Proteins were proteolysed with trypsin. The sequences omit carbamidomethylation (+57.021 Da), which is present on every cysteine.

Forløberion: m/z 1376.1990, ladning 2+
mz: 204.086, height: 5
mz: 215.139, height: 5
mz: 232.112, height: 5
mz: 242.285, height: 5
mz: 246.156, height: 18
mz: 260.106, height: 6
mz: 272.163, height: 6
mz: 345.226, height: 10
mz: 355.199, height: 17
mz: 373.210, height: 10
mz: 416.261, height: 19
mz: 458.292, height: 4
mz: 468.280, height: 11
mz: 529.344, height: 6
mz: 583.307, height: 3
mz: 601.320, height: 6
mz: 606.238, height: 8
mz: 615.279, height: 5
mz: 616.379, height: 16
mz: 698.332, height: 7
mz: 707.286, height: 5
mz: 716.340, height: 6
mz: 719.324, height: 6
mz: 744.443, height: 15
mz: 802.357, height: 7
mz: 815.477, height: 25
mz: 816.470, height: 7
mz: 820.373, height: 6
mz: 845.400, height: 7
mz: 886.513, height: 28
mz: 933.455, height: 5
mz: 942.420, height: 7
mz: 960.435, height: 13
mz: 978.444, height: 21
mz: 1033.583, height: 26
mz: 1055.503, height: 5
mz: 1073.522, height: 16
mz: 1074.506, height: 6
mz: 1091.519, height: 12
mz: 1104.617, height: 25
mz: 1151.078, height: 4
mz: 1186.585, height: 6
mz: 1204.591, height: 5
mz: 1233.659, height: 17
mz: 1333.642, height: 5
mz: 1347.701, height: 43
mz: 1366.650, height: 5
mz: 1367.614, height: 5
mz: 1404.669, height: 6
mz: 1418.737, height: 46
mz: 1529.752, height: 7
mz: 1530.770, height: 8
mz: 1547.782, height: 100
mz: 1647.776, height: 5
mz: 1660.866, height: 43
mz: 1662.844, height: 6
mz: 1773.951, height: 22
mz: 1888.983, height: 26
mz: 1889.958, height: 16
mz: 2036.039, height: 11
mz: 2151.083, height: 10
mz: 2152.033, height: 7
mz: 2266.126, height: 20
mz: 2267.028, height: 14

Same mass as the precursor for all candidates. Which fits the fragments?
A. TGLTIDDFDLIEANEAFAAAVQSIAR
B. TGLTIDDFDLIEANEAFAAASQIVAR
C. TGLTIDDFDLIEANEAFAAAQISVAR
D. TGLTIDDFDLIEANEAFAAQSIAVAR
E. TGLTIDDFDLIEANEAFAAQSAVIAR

D

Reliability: confident, 99%
Explained peaks:
215.139  int(LT)
246.156  y2
272.163  b3
345.226  y3
355.199  b4-H2O
373.210  b4
416.261  y4
468.280  b5-H2O
529.344  y5
583.307  b6-H2O
601.320  b6
616.379  y6
698.332  b7-H2O
716.340  b7
744.443  y7
815.477  y8
845.400  b8-H2O
886.513  y9
960.435  b9-H2O
978.444  b9
1033.583  y10
1073.522  b10-H2O
1091.519  b10
1104.617  y11
1186.585  b11-H2O
1204.591  b11
1233.659  y12
1333.642  b12
1347.701  y13
1404.669  b13
1418.737  y14
1529.752  y15-H2O
1530.770  y15-NH3
1547.782  y15
1647.776  b15
1660.866  y16
1773.951  y17
1888.983  y18
2036.039  y19
2151.083  y20
2266.126  y21